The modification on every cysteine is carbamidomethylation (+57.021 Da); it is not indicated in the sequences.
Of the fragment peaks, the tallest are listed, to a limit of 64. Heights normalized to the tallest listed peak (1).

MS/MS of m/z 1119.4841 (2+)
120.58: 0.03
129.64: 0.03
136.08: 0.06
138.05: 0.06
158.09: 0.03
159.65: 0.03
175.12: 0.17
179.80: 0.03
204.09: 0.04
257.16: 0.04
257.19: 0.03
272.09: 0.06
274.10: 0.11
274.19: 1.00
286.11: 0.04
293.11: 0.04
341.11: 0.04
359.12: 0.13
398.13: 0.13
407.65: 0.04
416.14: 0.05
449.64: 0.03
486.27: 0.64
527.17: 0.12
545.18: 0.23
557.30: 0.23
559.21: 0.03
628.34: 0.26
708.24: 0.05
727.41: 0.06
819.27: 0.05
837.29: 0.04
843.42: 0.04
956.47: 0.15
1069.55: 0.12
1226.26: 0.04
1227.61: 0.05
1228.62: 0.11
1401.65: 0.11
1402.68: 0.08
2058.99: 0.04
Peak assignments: 175.12: y1+ +R, 274.19: y2+ +V, 486.27: y4+ +PD, 557.30: y5+ +A, 628.34: y6+ +A, 727.41: y7+ +V, 956.47: y9+ +ND, 1069.55: y10+ +L, 1227.61: y12+ +SA, 286.11: b2+ +[+42.0106]-DQ, 559.21: b5+ +SGE, 158.09: y1-NH3+, 257.16: y2-NH3+, 274.10: internal SGE, 293.11: internal EY, 136.08: immonium Y
Peptide call: [+42.0106]-DQSGEYECSALNDVAAPDVR
Confidence: almost certain
Theoretical neutral mass: 2236.9543 Da
Precursor mass error: -0.3 ppm
From protein: Opioid-binding protein/cell adhesion molecule (OPCML, Q14982)
Location: 195-214
Measured neutral mass: 2236.954 Da
Order not fixed by the main ion series: D1-Q2, S3-E5, Y6-C8, S9-A10, N12-D13, P17-D18

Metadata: The sample material stems from Homo sapiens. Conditions of this sample: run type: fraction series; material: post-mortem brain tissue; clinical group: dementia; fraction: ERLIC fraction 21. Proteins were digested with trypsin. Fragmentation type: HCD.